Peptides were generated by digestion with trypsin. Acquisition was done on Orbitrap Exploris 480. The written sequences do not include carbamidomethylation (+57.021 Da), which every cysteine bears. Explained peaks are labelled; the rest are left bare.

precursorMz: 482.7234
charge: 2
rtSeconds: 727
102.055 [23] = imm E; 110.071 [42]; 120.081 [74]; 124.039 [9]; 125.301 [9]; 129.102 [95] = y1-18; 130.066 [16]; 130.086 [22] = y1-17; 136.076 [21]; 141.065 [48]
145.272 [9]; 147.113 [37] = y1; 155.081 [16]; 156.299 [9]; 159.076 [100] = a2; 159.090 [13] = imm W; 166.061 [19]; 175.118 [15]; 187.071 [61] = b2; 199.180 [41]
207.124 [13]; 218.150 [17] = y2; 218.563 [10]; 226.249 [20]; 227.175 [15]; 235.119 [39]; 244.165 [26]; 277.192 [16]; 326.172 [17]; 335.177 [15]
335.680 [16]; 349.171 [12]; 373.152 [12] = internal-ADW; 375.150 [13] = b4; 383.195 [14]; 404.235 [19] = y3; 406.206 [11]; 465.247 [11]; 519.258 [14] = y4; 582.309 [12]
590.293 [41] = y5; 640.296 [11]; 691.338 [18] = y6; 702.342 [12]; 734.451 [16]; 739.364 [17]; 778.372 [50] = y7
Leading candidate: GESTADWAK (99%)
Elemental formula: C41H61N11O16
Calculated mass: 963.4298 Da
Backbone bonds with an ion: 7 of 8
Observed mass: 963.432 Da
Termini: one end was not made by the enzyme
Order not shown by the fragments: G1-E2